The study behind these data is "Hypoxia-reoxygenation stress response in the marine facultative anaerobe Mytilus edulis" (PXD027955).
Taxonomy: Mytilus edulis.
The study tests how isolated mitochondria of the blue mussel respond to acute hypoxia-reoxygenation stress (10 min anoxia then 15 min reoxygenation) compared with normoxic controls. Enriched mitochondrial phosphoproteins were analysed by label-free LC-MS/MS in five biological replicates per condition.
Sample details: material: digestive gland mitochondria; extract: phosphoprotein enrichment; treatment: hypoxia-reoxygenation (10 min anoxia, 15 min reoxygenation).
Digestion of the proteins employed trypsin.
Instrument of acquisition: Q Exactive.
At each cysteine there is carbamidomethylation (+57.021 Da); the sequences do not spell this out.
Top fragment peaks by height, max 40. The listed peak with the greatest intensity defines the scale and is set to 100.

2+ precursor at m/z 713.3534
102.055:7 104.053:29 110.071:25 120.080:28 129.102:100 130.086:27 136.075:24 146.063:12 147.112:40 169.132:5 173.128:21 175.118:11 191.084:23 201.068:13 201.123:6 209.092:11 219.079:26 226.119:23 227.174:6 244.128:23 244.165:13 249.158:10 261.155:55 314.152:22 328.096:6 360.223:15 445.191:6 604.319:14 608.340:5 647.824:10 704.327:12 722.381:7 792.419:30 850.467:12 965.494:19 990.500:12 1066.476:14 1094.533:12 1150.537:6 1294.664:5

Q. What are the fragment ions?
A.
mz,ion
147.112,y1 +K
261.155,y2 +N
360.223,y3 +V
608.340,y5 +TF
722.381,y6 +N
850.467,y7 +K
965.494,y8 +D
1094.533,y9 +E
604.319,y10++ +L
1294.664,y11 +S
647.824,y11++
219.079,b2 +MS
704.327,b6
1066.476,b9 +NTF
129.102,y1-H2O
130.086,y1-NH3
244.128,y2-NH3
201.068,b2-H2O
314.152,b3-H2O
191.084,a2
173.128,int. SL-CO
201.123,int. SL
445.191,int. SLED
102.055,imm. E
104.053,imm. M
120.080,imm. F

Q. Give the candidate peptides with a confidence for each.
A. MSLEDKNTFVNK
Confidence in the match: 0.99
Alternative assignments: -

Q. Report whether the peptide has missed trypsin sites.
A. 1 left uncut: after K6.

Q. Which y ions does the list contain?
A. y1, y2, y3, y5, y6, y7, y8, y9, y10 and y11.